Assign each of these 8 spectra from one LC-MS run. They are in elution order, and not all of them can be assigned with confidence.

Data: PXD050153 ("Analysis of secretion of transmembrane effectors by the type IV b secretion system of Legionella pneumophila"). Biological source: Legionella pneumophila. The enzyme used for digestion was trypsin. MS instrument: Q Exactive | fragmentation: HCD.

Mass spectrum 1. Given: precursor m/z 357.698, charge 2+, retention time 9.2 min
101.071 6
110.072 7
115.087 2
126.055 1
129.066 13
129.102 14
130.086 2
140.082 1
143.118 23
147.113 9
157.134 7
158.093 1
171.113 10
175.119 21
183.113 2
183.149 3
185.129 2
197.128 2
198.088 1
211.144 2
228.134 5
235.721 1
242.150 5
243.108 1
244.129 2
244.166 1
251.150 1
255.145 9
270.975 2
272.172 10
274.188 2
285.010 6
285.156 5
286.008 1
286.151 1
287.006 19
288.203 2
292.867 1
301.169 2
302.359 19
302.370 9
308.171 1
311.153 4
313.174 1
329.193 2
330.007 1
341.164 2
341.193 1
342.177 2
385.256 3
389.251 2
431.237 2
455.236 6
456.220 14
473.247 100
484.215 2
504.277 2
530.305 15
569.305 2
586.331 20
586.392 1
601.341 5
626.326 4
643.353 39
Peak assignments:
y_1 175.119
y_2 272.172
y_4 473.247
y_5 586.331
y_6 643.353
b_2 129.066
b_3 242.150
y_1-NH3 158.093
y_2-NH3 255.145
y_3-H2O 341.193
y_3-NH3 342.177
y_4-H2O 455.236
y_4-NH3 456.220
y_5-NH3 569.305
y_5-NH3^2 285.156
y_6-NH3 626.326
y_6-H2O^2 313.174
a_2 101.071
GL-CO internal 143.118
GL internal 171.113
LN internal 228.134
Rank 1: AGLNSPR (very likely, 85%)

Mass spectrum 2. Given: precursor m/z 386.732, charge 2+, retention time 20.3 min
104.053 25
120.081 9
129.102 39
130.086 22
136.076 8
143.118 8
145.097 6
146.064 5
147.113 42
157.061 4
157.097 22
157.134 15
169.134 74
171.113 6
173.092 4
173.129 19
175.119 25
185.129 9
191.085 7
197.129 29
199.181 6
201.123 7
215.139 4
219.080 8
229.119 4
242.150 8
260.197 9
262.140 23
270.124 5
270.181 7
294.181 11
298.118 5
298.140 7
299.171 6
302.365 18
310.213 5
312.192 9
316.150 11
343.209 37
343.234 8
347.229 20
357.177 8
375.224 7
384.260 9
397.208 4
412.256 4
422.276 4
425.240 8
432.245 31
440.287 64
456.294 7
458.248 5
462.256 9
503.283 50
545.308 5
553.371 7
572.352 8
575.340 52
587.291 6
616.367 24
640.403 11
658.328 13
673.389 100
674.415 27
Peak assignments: none made
Rank 1: not identified

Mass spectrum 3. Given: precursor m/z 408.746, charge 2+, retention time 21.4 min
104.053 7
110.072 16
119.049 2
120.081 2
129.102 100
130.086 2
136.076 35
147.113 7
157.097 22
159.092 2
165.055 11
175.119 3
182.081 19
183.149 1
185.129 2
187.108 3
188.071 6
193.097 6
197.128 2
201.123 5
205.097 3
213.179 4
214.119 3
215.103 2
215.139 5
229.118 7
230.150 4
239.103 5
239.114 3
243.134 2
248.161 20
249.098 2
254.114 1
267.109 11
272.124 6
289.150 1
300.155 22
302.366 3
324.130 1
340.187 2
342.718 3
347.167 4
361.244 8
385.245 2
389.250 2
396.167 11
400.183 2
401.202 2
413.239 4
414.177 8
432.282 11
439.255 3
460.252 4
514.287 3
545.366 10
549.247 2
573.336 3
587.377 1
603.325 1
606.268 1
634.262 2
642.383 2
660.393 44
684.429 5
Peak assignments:
y_1 147.113
y_2 248.161
y_3 361.244
y_4 432.282
y_5 545.366
y_6 660.393
b_2 157.097
b_3 272.124
y_1-NH3 130.086
y_2-H2O 230.150
y_6-H2O 642.383
b_3-H2O 254.114
a_2 129.102
LA internal 185.129
VD-CO internal 187.108
IT-H2O internal 197.128
DL-CO internal 201.123
VD internal 215.103
IT internal 215.139
DL internal 229.118
DLA internal 300.155
DLAI internal 413.239
Rank 1: GVDLAITK (very likely, 95%)

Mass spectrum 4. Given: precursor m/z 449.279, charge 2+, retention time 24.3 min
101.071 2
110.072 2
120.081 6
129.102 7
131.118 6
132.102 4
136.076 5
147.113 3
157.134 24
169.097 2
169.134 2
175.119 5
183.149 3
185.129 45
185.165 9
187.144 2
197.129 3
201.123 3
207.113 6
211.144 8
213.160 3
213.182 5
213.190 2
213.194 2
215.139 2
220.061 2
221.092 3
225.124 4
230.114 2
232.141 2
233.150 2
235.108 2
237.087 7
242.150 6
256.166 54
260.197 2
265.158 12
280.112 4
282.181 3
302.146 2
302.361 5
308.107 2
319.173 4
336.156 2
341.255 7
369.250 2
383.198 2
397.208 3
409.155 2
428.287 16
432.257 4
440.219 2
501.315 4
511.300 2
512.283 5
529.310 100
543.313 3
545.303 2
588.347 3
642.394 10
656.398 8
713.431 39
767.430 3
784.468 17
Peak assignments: none made
Rank 1: none found

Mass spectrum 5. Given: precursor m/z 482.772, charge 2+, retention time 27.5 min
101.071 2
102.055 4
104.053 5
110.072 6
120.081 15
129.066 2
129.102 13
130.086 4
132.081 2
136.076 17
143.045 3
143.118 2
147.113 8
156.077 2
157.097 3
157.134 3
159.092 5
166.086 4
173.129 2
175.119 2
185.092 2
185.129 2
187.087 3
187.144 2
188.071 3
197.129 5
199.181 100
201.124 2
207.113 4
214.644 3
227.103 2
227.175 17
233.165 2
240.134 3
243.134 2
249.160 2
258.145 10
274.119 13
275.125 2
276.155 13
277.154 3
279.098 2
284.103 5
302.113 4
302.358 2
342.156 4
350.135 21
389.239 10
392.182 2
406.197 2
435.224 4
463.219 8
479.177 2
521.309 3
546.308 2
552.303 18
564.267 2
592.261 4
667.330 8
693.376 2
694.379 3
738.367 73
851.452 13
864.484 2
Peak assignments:
y_1 147.113
y_2 276.155
y_3 389.239
y_4 552.303
y_5 667.330
y_6 738.367
y_7 851.452
b_2 227.175
y_1-H2O 129.102
y_1-NH3 130.086
y_2-H2O 258.145
a_2 199.181
IA-CO internal 157.134
IA internal 185.129
LE internal 243.134
YL-CO internal 249.160
YL internal 277.154
DY internal 279.098
ADY internal 350.135
DYL internal 392.182
YLE internal 406.197
IADY internal 463.219
immonium E 102.055
immonium Y 136.076
Rank 1: LIADYLEK (near certain, 99%)

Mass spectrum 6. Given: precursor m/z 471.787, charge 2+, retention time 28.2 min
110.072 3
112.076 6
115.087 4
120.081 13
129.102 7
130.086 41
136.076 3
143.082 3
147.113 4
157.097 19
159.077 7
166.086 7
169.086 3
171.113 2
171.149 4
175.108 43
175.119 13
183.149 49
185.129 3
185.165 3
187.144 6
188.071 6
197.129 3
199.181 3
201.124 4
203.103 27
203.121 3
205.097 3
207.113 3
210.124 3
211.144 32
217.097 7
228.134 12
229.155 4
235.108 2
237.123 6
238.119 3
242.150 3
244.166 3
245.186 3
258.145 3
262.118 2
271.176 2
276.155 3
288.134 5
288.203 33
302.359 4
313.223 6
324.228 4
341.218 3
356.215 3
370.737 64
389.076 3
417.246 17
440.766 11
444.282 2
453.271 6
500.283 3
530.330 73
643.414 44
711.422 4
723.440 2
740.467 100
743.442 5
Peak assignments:
y_1 175.119
y_2 288.203
y_3 417.246
y_4 530.330
y_5 643.414
y_6 740.467
y_6^2 370.737
b_2 203.103
y_2-NH3 271.176
y_6-NH3 723.440
a_2 175.108
PL-CO internal 183.149
PL internal 211.144
PLI internal 324.228
LIE internal 356.215
PLIE internal 453.271
Rank 1: TTPLIEIR (very likely, 95%)

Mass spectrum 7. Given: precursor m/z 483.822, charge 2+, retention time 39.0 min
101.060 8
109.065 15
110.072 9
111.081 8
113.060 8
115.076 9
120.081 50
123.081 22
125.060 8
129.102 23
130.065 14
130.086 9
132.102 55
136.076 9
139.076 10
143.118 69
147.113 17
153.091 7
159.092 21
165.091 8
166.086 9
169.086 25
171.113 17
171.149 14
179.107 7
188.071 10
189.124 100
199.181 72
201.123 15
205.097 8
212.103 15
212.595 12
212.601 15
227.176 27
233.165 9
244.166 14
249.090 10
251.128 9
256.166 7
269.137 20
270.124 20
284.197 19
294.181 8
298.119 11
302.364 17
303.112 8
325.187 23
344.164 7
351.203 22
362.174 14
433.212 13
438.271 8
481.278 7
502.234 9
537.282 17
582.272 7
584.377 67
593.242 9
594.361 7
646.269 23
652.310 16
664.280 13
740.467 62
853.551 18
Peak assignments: none made
Rank 1: no confident match

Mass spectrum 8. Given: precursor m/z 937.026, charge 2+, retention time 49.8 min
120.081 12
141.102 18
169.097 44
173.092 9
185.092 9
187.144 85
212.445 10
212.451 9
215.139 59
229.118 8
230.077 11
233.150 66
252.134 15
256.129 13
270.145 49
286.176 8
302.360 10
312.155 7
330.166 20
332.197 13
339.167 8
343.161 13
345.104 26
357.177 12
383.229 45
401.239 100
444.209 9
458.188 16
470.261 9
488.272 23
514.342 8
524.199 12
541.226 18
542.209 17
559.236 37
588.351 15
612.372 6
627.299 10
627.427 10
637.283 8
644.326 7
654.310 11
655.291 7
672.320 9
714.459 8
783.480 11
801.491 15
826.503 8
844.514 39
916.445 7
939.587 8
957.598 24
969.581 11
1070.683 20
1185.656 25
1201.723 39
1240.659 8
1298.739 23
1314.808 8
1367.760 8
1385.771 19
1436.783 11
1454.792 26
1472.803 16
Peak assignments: none made
Rank 1: unknown